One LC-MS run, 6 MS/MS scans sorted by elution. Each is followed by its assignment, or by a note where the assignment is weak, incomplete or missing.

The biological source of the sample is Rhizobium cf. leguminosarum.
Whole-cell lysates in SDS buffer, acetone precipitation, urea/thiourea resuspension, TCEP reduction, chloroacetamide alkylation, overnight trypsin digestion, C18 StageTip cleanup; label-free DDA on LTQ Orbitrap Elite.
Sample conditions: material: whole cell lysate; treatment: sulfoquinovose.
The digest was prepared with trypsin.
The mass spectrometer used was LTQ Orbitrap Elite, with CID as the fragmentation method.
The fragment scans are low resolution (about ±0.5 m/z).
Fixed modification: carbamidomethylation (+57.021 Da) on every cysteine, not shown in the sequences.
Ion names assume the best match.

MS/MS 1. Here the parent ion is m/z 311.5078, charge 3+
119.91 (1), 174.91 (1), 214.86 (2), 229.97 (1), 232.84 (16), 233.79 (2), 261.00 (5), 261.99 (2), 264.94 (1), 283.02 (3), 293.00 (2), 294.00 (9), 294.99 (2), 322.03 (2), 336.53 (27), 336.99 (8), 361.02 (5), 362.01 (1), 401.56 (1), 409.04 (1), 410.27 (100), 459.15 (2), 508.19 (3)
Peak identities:
a(2)	232.84
b(2)	261.00
y(5)(2+)	336.53
y(6)(2+)	410.27
y(3)	459.15
Suggested sequence: IFNVHFR (good)
Theoretical neutral mass: 931.5028 Da
Precursor error: -1.3 ppm

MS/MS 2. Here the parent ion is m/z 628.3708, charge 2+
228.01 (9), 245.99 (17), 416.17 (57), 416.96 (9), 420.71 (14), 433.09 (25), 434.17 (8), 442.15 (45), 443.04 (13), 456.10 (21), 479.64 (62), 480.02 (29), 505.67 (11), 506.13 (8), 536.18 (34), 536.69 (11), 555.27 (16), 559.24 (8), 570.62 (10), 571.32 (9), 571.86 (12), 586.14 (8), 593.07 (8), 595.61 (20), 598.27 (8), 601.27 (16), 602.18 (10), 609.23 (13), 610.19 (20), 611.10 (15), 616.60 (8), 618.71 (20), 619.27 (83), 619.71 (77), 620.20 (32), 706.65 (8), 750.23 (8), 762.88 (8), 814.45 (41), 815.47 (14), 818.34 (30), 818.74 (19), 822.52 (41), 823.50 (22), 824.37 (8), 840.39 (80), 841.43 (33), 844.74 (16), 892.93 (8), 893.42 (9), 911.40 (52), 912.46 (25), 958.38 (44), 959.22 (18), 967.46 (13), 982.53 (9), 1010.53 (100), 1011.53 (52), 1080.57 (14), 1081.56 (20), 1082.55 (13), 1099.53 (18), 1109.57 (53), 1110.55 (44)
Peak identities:
y(2)-H2O	228.01
y(2)	245.99
y(4)	416.17
b(8)(2+)	420.71
b(4)	442.15
b(4) iso1	443.04
b(5)	555.27
a(6)	598.27
b(6)-NH3	609.23
p-H2O(2+)	619.27
y(8)	814.45
y(8) iso1	815.47
b(8)	840.39
b(8) iso1	841.43
b(9)-H2O	893.42
b(9)	911.40
a(10)	982.53
b(10)	1010.53
b(10) iso1	1011.53
y(11)-H2O or a(11)	1081.56
y(11)	1099.53
b(11)	1109.57
b(11) iso1	1110.55
Suggested sequence: RGIDLAVDAVVK (tentative); else RGIDIAVDAVVK (tentative)

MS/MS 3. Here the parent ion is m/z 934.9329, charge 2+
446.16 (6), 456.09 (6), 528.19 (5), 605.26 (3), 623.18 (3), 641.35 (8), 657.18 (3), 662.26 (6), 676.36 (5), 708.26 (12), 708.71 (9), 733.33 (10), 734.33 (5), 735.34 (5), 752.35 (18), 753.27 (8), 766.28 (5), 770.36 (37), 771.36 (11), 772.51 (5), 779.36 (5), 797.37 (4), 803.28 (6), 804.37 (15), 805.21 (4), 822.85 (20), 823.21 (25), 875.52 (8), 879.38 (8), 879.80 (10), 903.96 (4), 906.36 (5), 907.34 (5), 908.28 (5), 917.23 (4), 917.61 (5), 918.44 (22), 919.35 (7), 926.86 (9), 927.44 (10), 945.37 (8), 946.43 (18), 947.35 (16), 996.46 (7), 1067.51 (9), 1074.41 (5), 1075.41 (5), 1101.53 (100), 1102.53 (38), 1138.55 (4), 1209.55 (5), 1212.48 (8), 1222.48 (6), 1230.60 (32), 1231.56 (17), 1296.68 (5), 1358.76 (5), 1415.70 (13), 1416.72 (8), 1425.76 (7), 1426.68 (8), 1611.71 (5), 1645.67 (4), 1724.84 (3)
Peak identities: no ion series assigned
Suggested sequence: no confident match

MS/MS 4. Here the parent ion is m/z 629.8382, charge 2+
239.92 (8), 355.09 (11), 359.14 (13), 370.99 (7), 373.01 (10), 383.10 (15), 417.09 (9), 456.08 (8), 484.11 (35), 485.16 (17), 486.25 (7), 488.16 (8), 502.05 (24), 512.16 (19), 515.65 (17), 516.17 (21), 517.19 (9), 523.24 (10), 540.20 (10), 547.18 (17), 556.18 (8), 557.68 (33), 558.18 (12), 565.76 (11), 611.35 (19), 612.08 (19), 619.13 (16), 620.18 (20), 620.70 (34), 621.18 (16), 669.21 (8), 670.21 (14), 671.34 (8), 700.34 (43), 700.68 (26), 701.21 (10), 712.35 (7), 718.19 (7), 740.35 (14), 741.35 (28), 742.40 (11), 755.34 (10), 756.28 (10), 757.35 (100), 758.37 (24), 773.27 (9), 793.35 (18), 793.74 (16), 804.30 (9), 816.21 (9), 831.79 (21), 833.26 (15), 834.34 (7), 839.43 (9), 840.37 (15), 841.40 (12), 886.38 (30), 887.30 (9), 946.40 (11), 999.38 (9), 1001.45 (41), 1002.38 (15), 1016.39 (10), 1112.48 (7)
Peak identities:
b(4)-H2O	355.09
y(3)	359.14
b(4)	373.01
b(5)-H2O	484.11
b(5)	502.05
y(5)	547.18
y(10)(2+)	557.68
p-H2O(2+)	620.70
b(7)	712.35
y(7)-NH3	740.35
y(7)	757.35
y(7) iso1	758.37
y(8)	886.38
y(8) iso1	887.30
b(10)	999.38
y(9)	1001.45
y(9) iso1	1002.38
b(11)	1112.48
Suggested sequence: GSIDEPIGMVLK (firm)
Theoretical neutral mass: 1257.6639 Da
Precursor error: -1.6 ppm

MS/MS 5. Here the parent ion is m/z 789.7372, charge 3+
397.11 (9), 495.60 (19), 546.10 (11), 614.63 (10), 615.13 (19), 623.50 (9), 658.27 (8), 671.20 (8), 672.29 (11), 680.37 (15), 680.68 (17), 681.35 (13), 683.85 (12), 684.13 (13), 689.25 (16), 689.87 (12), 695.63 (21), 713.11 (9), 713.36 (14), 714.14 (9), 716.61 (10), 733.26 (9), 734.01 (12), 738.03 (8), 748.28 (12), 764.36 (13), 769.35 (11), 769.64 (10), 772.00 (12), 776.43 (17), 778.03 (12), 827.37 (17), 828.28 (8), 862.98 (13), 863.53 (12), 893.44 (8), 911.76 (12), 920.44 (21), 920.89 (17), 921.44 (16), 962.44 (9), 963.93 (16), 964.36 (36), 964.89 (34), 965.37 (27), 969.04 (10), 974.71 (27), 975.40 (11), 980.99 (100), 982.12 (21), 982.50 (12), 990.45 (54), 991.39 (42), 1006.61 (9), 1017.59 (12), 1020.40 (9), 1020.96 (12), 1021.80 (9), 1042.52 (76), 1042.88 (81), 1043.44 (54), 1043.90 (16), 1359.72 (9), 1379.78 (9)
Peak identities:
y(18)(3+)	695.63
y(19)(3+)	733.26
b(14)(2+)	738.03
y(6)	764.36
y(7)	893.44
y(8)	990.45
y(8) iso1	991.39
y(18)(2+)	1042.88
Suggested sequence: IGLPLCVHGEVTTPEVDIFDR (fair)

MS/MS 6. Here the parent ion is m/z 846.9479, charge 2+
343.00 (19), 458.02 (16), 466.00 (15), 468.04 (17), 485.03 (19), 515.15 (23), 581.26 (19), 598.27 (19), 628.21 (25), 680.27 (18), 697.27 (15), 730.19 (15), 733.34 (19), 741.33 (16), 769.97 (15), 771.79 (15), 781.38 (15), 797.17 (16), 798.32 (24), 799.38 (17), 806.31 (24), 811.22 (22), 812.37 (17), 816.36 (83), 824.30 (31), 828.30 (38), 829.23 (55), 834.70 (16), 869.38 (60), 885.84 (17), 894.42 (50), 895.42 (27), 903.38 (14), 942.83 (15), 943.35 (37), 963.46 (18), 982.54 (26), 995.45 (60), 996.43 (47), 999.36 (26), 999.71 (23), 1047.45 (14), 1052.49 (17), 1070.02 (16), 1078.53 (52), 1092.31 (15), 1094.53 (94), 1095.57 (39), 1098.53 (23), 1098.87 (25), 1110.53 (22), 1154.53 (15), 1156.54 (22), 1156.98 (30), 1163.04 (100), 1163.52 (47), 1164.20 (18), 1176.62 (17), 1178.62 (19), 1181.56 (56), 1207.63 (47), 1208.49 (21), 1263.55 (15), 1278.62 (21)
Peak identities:
y(3)	343.00
y(4)	458.02
y(5)	515.15
y(6)	628.21
y(7)	741.33
b(8)-H2O	806.31
y(8)	812.37
b(8)	824.30
y(9)	869.38
y(10)	982.54
b(11)-H2O	1047.45
y(11)	1110.53
b(12)	1178.62
y(12)	1181.56
Suggested sequence: EGPDIAQIGALIGDPAR (firm)
Theoretical neutral mass: 1691.8842 Da
Precursor error: -1.8 ppm